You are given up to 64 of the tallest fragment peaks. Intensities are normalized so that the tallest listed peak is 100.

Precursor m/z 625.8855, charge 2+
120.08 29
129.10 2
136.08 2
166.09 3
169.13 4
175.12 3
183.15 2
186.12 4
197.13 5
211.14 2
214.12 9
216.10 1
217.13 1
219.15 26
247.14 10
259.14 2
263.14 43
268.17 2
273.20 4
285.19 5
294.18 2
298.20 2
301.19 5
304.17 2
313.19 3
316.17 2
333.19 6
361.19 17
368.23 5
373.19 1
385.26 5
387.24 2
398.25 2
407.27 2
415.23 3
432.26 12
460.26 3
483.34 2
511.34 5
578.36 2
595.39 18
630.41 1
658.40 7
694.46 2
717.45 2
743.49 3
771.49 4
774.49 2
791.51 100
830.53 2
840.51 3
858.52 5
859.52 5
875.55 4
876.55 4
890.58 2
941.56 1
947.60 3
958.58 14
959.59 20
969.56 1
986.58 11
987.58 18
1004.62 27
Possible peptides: {"FVGGVPVPIPLR": "99%"}
Elemental formula: C61H99N15O13
Calculated monoisotopic mass: 1249.7547 Da
Matched intensity: 60%
Order not fixed by the main ion series: F1-V2, P8-I9, P10-L11
Annotation: 120.08: immonium F; 169.13: int. VP-CO; 175.12: y1; 183.15: int. PI-CO; 197.13: int. VP; 211.14: int. PI; 214.12: int. VGG; 219.15: a2; 247.14: b2; 294.18: int. PVP; 304.17: b3; 313.19: int. VGGV; 333.19: a4; 361.19: b4; 368.23: y3-NH3; 385.26: y3; 407.27: int. PVPI; 432.26: a5; 460.26: b5; 578.36: y5-NH3; 595.39: y5; 694.46: y6; 774.49: y7-NH3; 791.51: y7; 890.58: y8; 947.60: y9; 1004.62: y10

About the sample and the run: Sample source (organism): Dehalobacter restrictus. Enzyme used for proteolysis: trypsin. Instrument used: Orbitrap Exploris 480. Fragmentation used: HCD.